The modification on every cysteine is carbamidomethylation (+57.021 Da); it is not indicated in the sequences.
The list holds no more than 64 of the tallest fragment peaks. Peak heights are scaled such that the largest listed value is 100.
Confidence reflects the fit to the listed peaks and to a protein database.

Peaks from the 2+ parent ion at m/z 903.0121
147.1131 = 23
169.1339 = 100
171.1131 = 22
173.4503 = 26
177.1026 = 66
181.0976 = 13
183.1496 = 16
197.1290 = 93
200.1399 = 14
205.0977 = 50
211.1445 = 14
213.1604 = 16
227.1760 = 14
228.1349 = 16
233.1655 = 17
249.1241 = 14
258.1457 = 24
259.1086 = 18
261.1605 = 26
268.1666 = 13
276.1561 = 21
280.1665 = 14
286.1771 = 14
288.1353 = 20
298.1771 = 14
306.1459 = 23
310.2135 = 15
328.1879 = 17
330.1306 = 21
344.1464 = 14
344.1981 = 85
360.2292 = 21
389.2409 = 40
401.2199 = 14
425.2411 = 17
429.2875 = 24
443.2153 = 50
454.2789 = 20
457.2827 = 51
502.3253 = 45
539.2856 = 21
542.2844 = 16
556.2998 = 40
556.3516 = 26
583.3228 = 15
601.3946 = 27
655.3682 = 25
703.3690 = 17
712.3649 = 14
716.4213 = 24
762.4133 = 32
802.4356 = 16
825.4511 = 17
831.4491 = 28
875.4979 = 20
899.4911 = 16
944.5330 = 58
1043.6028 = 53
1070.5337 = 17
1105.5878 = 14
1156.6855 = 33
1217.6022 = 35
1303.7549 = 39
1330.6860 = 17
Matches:
* GFTPVFLVLDDVLLEK, high
Elemental formula: C87H137N17O24; Precursor error: +4.1 ppm; Bonds covered: 13 of 15; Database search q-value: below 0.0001; Source protein: DUF4253 domain-containing protein (HMPREF0397_0221, D5RAI6); Species: Fusobacterium nucleatum; Neutral mass: 1804.010 Da; Order taken from the database: G1-F2, P4-V5
Identified fragments:
147.1131 = 23 (y_1)
169.1339 = 100 (none)
171.1131 = 22 (none)
173.4503 = 26 (none)
177.1026 = 66 (a_2)
181.0976 = 13 (none)
183.1496 = 16 (none)
197.1290 = 93 (none)
200.1399 = 14 (none)
205.0977 = 50 (b_2)
211.1445 = 14 (none)
213.1604 = 16 (none)
227.1760 = 14 (none)
228.1349 = 16 (none)
233.1655 = 17 (none)
249.1241 = 14 (none)
258.1457 = 24 (y_2-H2O)
259.1086 = 18 (none)
261.1605 = 26 (none)
268.1666 = 13 (none)
276.1561 = 21 (y_2)
280.1665 = 14 (int TPV-H2O)
286.1771 = 14 (none)
288.1353 = 20 (b_3-H2O)
298.1771 = 14 (int TPV)
306.1459 = 23 (b_3)
310.2135 = 15 (none)
328.1879 = 17 (int VLD)
330.1306 = 21 (int DDV)
344.1464 = 14 (int LDD)
344.1981 = 85 (int PVF)
360.2292 = 21 (int VFL)
389.2409 = 40 (y_3)
401.2199 = 14 (none)
425.2411 = 17 (none)
429.2875 = 24 (none)
443.2153 = 50 (int VLDD)
454.2789 = 20 (none)
457.2827 = 51 (int PVFL)
502.3253 = 45 (y_4)
539.2856 = 21 (none)
542.2844 = 16 (none)
556.2998 = 40 (none)
556.3516 = 26 (int PVFLV)
583.3228 = 15 (none)
601.3946 = 27 (y_5)
655.3682 = 25 (none)
703.3690 = 17 (none)
712.3649 = 14 (none)
716.4213 = 24 (y_6)
762.4133 = 32 (none)
802.4356 = 16 (none)
825.4511 = 17 (none)
831.4491 = 28 (y_7)
875.4979 = 20 (none)
899.4911 = 16 (none)
944.5330 = 58 (y_8)
1043.6028 = 53 (y_9)
1070.5337 = 17 (none)
1105.5878 = 14 (none)
1156.6855 = 33 (y_10)
1217.6022 = 35 (none)
1303.7549 = 39 (y_11)
1330.6860 = 17 (none)

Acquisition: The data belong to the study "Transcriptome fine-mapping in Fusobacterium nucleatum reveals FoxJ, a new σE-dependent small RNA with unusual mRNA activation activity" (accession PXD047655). Source species: Fusobacterium nucleatum subsp. nucleatum ATCC 23726. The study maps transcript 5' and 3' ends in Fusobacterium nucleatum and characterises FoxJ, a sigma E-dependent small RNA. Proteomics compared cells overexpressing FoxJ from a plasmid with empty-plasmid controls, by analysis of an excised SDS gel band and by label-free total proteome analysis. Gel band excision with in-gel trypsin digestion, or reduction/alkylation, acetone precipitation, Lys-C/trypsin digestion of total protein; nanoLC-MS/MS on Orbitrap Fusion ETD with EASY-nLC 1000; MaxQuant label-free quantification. Sample conditions: strain: ATCC 23726; material: cells; genome: NZ_CP028109.1. Protease used: trypsin. These are HCD spectra acquired on Orbitrap Fusion.